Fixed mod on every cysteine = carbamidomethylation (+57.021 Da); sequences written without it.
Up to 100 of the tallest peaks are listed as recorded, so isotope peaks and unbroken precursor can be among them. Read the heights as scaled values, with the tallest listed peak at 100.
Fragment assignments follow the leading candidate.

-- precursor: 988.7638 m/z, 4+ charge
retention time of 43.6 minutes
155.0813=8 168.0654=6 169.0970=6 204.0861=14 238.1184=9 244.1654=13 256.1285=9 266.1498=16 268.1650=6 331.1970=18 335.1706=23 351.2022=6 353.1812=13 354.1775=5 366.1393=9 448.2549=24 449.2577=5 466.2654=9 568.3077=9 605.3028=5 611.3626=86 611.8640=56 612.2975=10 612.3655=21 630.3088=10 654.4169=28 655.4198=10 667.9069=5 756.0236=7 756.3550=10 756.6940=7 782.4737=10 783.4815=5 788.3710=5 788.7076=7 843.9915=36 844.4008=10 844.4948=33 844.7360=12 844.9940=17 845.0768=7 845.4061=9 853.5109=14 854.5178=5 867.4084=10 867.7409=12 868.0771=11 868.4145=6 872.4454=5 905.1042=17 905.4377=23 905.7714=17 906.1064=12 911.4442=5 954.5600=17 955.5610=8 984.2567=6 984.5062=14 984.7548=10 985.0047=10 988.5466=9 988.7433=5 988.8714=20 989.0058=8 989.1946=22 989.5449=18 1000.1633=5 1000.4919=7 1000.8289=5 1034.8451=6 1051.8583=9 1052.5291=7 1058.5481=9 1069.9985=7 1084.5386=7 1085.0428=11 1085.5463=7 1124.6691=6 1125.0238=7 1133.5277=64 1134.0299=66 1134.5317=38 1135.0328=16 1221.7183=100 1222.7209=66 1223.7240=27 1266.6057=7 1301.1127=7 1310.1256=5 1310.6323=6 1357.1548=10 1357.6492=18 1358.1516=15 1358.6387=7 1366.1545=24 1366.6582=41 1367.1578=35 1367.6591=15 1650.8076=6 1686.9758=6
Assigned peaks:
1221.7183,y12
611.3626,y12^2
1222.7209,y12 M+1
1134.0299,b22^2 M+1
1133.5277,b22^2
611.8640,y12^2 M+1
1366.6582,b27^2 M+1
1134.5317,b22^2 M+2
843.9915,y17^2
1367.1578,b27^2 M+2
844.4948,y17^2 M+1
654.4169,y6
1223.7240,y12 M+2
1366.1545,b27^2
612.3655,y12^2 M+2
1357.6492,b27-H2O^2 M+1
331.1970,y3
844.9940,y17^2 M+2
954.5600,y9
266.1498,PPA internal
1135.0328,b22^2 M+3
1358.1516,b27-H2O^2 M+2
1367.6591,b27^2 M+3
984.5062,p-NH3^4
853.5109,y8
244.1654,y2
353.1812,PPAS internal
1085.0428,b22-H3PO4^2 M+1
612.2975,b7-H2O
1357.1548,b27-H2O^2
782.4737,y7
984.7548,p-NH3^4 M+1
985.0047,p-NH3^4 M+2
630.3088,b7
655.4198,y6 M+1
466.2654,PPASL internal
1058.5481,b11
568.3077,PGLTAQ internal
256.1285,b3
238.1184,b3-H2O
155.0813,PG internal
955.5610,y9 M+1
1085.5463,b22-H3PO4^2 M+2
1125.0238,b22-NH3^2
1084.5386,b22-H3PO4^2
984.2567,p-H2O^4
1124.6691,y11
268.1650,LPG internal
1686.9758,y17
169.0970,PA internal
854.5178,y8 M+1
605.3028,PPGPQQ internal
667.9069,y13^2
354.1775,PQQ internal
783.4815,y7 M+1
Sequence: SPASSSLPAFLPTTHS(ph)PPGPQQPPASLPGLTAQPLLSPK
Chance of being right: 85%
Not ruled out: SPASSSLPAFLPT(ph)THSPPGPQQPPASLPGLTAQPLLSPK - 5%; SPASSSLPAFLPTT(ph)HSPPGPQQPPASLPGLTAQPLLSPK - 5%
Elemental formula: C176H280N45O56P
Calculated monoisotopic mass: 3951.0183 Da
Order not fixed by the main ion series: S1-A3, S4-L7, P8-L11, P12-Q22, P23-S26, G29-L30, P34-L36, P38-K39

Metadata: Peptides were produced with trypsin as the protease. Precursor fragmentation: HCD.